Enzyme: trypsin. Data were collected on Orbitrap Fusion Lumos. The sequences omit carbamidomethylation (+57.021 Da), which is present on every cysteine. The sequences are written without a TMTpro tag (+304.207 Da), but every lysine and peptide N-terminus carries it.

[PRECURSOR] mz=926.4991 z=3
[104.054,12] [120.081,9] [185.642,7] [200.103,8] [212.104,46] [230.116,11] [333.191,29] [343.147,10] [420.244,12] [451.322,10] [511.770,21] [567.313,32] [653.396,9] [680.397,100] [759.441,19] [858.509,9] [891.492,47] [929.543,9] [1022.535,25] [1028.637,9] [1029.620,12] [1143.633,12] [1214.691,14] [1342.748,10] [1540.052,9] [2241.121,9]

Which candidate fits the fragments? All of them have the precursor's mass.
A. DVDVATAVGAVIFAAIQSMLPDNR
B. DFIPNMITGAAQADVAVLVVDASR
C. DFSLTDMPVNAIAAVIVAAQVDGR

B, that is, DFIPNMITGAAQADVAVLVVDASR. b and y ions with a match: 1 for A, 12 for B and 2 for C.

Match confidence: 99%
Labelled peaks:
m/z 333.191: y3
m/z 759.441: y7
m/z 858.509: y8
m/z 929.543: y9
m/z 1143.633: y11
m/z 1214.691: y12
m/z 1342.748: y13
m/z 420.244: b1
m/z 567.313: b2
m/z 680.397: b3
m/z 891.492: b5
m/z 1022.535: b6
m/z 200.103: internal-AQ
m/z 212.104: internal-PN
m/z 230.116: internal-TGA
m/z 343.147: internal-PNM
m/z 104.054: imm. M
m/z 120.081: imm. F